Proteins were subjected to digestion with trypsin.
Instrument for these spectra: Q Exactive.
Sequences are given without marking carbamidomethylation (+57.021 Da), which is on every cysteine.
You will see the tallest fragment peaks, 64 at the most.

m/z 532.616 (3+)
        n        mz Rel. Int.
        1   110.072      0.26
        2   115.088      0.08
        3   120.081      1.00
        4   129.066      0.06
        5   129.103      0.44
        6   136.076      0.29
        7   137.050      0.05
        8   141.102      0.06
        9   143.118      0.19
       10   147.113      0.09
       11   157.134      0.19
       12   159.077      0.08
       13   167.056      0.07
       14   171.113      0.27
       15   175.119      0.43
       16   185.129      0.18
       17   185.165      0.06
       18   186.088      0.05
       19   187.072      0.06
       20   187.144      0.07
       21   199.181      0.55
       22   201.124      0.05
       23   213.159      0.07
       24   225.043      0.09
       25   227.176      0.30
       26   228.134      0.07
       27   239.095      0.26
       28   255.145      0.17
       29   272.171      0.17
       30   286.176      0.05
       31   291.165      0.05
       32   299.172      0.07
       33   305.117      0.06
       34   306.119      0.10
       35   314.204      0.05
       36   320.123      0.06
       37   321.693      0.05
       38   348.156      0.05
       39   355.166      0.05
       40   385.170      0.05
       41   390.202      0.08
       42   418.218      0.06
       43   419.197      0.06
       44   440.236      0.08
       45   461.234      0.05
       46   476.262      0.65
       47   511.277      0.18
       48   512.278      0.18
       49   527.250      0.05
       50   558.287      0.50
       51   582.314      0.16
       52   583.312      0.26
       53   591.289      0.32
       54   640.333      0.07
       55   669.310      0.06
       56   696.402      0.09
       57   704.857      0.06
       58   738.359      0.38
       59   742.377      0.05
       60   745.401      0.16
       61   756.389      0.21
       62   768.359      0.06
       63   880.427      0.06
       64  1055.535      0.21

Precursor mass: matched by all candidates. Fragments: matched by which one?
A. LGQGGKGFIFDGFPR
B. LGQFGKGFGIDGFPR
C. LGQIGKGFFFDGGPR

Answer: A
How many b and y ions match? 9 for A, 6 for B and 4 for C.

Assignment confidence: 99%
Fragment ions:
120.081 imm(F)
476.262 y4
175.119 y1
738.359 y6
591.289 y5
171.113 b2
583.312 y10-H2O^2+
1055.535 y9
143.118 a2
272.171 y2
255.145 y2-NH3
745.401 b8
299.172 b3
640.333 y12-H2O^2+
320.123 internal FDG
704.857 y13-NH3^2+
186.088 internal GQ